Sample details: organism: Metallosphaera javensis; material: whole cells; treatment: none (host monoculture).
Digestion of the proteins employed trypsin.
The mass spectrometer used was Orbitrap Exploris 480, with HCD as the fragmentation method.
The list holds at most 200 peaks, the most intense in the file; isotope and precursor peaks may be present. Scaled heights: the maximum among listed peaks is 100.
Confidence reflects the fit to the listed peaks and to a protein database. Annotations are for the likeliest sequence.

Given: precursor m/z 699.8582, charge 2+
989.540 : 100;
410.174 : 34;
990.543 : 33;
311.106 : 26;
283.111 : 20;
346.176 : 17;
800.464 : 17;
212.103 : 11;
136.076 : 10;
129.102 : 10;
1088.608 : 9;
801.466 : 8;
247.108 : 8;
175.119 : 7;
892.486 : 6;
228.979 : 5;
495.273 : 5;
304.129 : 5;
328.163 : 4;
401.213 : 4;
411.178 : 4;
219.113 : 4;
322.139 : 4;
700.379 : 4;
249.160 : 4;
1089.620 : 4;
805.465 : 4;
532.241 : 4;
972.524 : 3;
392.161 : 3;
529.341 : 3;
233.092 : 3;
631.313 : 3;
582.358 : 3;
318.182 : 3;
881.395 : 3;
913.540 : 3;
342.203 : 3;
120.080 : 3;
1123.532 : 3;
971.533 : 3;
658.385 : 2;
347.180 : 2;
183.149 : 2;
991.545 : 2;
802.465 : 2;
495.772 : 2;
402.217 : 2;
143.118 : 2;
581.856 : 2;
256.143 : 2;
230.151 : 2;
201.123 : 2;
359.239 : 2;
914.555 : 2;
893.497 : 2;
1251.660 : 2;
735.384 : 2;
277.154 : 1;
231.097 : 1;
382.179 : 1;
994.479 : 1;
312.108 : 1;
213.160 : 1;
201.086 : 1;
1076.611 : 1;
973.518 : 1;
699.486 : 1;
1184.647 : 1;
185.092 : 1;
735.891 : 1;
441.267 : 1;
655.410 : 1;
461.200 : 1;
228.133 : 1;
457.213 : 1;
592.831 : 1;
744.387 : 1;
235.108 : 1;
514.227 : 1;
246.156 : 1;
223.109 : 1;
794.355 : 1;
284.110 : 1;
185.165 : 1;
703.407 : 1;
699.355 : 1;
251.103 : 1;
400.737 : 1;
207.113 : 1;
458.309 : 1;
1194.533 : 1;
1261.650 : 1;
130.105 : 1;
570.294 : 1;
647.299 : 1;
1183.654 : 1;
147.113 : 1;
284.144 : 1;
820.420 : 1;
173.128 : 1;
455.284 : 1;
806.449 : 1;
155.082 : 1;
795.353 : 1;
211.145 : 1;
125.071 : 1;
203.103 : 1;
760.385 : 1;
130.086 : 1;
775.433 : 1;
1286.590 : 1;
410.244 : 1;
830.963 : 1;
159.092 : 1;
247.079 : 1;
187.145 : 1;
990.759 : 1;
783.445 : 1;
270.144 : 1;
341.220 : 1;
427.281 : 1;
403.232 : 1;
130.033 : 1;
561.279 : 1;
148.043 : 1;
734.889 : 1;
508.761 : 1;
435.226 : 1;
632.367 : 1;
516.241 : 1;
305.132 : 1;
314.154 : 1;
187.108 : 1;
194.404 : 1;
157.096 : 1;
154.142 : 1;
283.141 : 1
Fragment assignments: immonium F at 120.080 | immonium Y at 136.076 | internal PS-CO at 157.096 | y1 at 175.119 | internal PS at 185.092 | internal VI-CO at 185.165 | internal EA at 201.086 | internal SF-CO at 207.113 | internal VI at 213.160 | internal SF at 235.108 | y2 at 246.156 | b2-CH4SO at 247.108 | a2 at 283.111 | b2 at 311.106 | b2 iso1 at 312.108 | b3-CH4SO at 346.176 | b3-CH4SO iso1 at 347.180 | y3 at 359.239 | a3 at 382.179 | b3-H2O at 392.161 | y7++ at 403.232 | b3 at 410.174 | b3 iso1 at 411.178 | y4 at 458.309 | internal PSFE at 461.200 | y9++ at 495.273 | y9++ iso1 at 495.772 | y5 at 529.341 | internal PSFEA at 532.241 | y6 at 658.385 | y8 at 892.486 | y8 iso1 at 893.497 | y9-H2O at 971.533 | y9 at 989.540 | y9 iso1 at 990.543 | y9 iso2 at 991.545 | y10 at 1088.608 | y10 iso1 at 1089.620 | y11 at 1251.660
Peptide: M(ox)YVPSFEAVIAR - confident
PTMs: oxidation on M1 | Formula: C64H99N15O18S | Error: +0.4 ppm | Matched intensity: 63% | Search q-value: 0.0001 | Precursor neutral mass: 1397.702 Da | Stretches of unproven order: none
Probably mixed in: LYELSFDEVER, 2+, precursor 700.34. Ions: b2 at 277.154 | y5 at 647.299 | y7 at 881.395 | y8 at 994.479 | y9 at 1123.532 | y10 at 1286.590